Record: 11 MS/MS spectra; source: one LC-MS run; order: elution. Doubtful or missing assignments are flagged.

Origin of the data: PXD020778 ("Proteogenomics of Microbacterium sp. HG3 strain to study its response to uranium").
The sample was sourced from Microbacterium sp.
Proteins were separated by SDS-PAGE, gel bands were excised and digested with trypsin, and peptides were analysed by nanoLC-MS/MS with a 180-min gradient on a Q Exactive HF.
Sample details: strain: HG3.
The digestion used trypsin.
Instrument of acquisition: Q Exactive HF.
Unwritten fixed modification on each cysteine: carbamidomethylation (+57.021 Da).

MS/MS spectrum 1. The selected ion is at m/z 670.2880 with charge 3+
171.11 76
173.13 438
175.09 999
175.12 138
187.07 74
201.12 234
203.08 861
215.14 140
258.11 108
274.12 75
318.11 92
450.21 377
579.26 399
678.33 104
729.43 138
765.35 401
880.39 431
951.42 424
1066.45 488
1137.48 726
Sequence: none found
Observed mass: 2007.842 Da
Several fragments fit a peptide of similar m/z: AMADADSVEGSMR (2+), giving y1 175.12, b2 203.08, b3 274.12, y4 450.21, y5 579.26, y6 678.33, y7 765.35, y9 951.42, y10 1066.45

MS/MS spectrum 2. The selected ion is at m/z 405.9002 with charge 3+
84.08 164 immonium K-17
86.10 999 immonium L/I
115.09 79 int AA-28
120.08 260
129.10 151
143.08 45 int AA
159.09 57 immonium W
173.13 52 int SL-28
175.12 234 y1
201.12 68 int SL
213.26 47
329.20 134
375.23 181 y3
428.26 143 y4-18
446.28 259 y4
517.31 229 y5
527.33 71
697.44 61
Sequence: AKWELAAASLR
How sure: probable, 90%
Also possible: nothing close
Chemical formula: C55H90N16O15
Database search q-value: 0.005
Observed mass: 1214.679 Da

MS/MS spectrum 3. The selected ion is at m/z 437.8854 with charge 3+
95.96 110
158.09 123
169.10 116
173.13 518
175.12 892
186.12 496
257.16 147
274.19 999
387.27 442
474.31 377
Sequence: unidentified
Observed mass: 1310.634 Da

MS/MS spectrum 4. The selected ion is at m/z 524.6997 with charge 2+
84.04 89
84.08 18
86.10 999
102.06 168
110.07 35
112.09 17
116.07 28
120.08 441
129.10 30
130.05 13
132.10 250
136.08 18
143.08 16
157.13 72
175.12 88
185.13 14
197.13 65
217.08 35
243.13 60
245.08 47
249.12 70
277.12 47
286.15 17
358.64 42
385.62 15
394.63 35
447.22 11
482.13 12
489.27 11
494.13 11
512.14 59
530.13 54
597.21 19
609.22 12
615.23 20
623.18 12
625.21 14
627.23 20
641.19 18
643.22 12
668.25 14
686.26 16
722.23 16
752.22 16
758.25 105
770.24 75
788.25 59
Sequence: no reliable match
Observed mass: 1047.385 Da

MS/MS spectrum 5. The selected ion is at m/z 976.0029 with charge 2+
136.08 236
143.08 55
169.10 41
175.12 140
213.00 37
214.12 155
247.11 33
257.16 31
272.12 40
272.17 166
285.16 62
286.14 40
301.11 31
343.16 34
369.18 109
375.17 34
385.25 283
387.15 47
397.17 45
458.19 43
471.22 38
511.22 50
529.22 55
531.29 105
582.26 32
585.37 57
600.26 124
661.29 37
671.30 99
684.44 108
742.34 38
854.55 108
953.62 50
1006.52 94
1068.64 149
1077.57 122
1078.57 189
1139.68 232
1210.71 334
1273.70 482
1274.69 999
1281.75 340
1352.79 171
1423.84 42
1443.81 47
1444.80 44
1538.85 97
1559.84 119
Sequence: none found
Observed mass: 1949.991 Da

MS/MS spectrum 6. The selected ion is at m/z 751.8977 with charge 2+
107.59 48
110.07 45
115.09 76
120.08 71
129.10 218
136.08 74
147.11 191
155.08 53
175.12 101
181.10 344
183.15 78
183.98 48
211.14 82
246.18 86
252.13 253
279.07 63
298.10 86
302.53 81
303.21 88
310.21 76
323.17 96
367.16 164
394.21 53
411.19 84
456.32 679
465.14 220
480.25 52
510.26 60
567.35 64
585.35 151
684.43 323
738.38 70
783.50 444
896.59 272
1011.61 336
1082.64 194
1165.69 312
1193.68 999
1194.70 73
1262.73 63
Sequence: unknown
Observed mass: 1501.781 Da

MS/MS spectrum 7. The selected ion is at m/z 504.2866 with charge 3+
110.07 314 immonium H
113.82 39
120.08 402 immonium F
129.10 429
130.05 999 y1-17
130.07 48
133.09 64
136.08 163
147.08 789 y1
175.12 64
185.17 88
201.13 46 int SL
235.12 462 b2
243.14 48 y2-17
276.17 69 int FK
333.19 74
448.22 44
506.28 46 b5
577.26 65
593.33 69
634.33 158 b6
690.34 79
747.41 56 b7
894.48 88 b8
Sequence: HPSLAQIFKEVIQ with an M+1 precursor
How sure: probable, 90%
Also possible: nothing close
Chemical formula: C70H112N18O19
Observed mass: 1509.838 Da (M+1 peak)

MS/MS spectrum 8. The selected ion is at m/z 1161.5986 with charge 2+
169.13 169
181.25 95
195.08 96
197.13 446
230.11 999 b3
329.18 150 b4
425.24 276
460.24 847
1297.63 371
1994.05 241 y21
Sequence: AASVPSGQVQATVSGSTVTGTFAAK
How sure: uncertain, 60%
Also possible: TQVPVLDGTLPYYSDLVPSEK with an M+1 precursor (outside chance, 15%)
Observed mass: 2321.183 Da

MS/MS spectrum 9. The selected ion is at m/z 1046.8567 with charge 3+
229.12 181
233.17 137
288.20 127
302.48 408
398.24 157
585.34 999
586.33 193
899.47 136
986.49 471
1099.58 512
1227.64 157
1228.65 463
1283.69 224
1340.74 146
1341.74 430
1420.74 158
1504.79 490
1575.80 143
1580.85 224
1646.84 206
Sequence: no peptide assigned
Observed mass: 3137.548 Da

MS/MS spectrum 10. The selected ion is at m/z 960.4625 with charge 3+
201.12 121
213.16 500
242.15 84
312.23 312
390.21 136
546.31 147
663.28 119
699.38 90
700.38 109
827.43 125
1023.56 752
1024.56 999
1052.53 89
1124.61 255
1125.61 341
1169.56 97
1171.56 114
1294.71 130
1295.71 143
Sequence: not identified
Observed mass: 2878.366 Da

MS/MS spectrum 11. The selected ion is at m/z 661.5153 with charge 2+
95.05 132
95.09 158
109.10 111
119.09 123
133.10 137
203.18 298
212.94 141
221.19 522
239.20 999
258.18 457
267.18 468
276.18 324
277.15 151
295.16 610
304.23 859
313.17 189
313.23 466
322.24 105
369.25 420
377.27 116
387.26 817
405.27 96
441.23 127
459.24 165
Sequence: unidentified
Observed mass: 1321.016 Da